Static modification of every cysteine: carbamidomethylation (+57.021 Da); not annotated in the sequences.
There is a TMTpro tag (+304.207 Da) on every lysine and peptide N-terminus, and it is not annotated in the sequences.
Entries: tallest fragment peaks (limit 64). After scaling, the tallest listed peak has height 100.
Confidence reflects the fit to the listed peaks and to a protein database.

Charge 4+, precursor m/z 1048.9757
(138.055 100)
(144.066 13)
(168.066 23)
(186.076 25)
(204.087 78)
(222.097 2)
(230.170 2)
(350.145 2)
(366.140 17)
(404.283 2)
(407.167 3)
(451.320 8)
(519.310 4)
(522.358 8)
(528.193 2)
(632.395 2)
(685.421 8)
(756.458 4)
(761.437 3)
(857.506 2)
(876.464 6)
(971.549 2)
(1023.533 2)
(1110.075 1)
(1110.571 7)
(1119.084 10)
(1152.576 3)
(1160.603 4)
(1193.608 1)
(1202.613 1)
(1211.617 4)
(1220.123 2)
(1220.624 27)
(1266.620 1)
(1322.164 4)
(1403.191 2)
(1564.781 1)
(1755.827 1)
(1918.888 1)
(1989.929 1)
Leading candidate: VDLEDFENNTAYAK, glycosylated (about 1956 Da of glycan, composition uncertain)
Match confidence: 90%
Peak assignments: HexNAc fragment 138.055, HexNAc fragment 144.066, HexNAc-2H2O 168.066, HexNAc-H2O 186.076, HexNAc 204.087, HexHexNAc 366.140, b1 404.283, y1 451.320, b2 519.310, y2 522.358, Hex2HexNAc 528.193, b3 632.395, y3 685.421, y4 756.458, b4 761.437, y5 857.506, b5 876.464, y6 971.549, b6 1023.533, Y0(2+) 1119.084, b7 1152.576, Y1(2+) 1220.624, b8 1266.620, Y2(2+) 1322.164, Y3(2+) 1403.191

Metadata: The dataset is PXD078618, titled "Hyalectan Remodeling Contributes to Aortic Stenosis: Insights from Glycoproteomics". organism=Homo sapiens. Guanidine HCl extracts of valve leaflets; reduction, alkylation, trypsin/LysC digestion, C18 cleanup, TMTpro 16plex labelling, HILIC-Z glycopeptide enrichment into 16 fractions; nanoLC C18 on Orbitrap Ascend with HCD-alt-EThcD. Sample details: material: aortic valve leaflet; extract: guanidine HCl extract, glycopeptide enriched (HILIC-Z); multiplexed groups: control valve, noncalcified and calcified regions of diseased valve, pooled reference. Digestion: trypsin. Acquisition details: instrument Orbitrap Ascend, fragmentation HCD.